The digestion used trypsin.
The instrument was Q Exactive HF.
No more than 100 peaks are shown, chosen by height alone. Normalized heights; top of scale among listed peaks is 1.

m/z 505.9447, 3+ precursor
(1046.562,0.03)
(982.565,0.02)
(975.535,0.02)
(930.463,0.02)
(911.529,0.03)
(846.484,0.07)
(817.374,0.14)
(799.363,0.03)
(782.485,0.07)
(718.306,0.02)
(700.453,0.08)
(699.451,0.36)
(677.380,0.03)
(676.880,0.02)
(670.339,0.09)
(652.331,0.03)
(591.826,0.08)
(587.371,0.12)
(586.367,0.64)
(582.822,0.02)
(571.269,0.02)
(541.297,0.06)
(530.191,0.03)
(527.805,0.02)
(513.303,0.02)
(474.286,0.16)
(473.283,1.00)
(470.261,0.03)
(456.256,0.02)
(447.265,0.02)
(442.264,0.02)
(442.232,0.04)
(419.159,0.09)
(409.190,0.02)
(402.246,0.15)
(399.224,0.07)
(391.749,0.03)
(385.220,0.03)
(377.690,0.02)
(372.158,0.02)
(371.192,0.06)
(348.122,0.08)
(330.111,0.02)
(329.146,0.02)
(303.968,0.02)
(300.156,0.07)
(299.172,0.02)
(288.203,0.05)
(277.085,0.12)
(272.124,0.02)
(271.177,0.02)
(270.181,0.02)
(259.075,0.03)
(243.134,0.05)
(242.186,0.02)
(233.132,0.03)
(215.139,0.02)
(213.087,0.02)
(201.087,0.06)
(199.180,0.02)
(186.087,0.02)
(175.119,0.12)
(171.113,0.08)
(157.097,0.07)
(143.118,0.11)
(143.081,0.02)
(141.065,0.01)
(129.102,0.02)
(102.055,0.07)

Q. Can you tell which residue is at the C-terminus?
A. Arginine (R)

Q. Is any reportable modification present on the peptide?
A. The answer is yes: oxidation on M8.

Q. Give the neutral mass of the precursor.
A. Using (m/z − 1.00728) × 3, the mass is 1514.812 Da.

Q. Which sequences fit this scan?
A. {"VGIEAAEM(+15.99)LLANLR": "99%"}

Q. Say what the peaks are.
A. 175.119 (y1), 288.203 (y2), 402.246 (y3), 473.283 (y4), 586.367 (y5), 699.451 (y6), 846.484 (y7), 975.535 (y8), 1046.562 (y9), 157.097 (b2), 270.181 (b3), 399.224 (b4), 470.261 (b5), 541.297 (b6), 670.339 (b7), 817.374 (b8), 930.463 (b9), 271.177 (y2-NH3), 385.220 (y3-NH3), 456.256 (y4-NH3), 782.485 (y7-CH4SO), 911.529 (y8-CH4SO), 982.565 (y9-CH4SO), 652.331 (b7-H2O), 799.363 (b8-H2O), 129.102 (a2), 242.186 (a3), 442.264 (a5), 513.303 (a6), 143.081 (int. AA), 143.118 (int. GI-CO), 171.113 (int. GI), 186.087 (int. AN), 201.087 (int. EA), 215.139 (int. IE-CO), 243.134 (int. IE), 259.075 (int. EM(+15.99)-H2O), 272.124 (int. EAA), 277.085 (int. EM(+15.99)), 299.172 (int. LAN), 300.156 (int. GIE), 330.111 (int. AEM(+15.99)-H2O), 348.122 (int. AEM(+15.99)), 371.192 (int. GIEA), 419.159 (int. AAEM(+15.99)), 102.055 (Imm-E), 474.286 (y4 13C), 587.371 (y5 13C), 700.453 (y6 13C)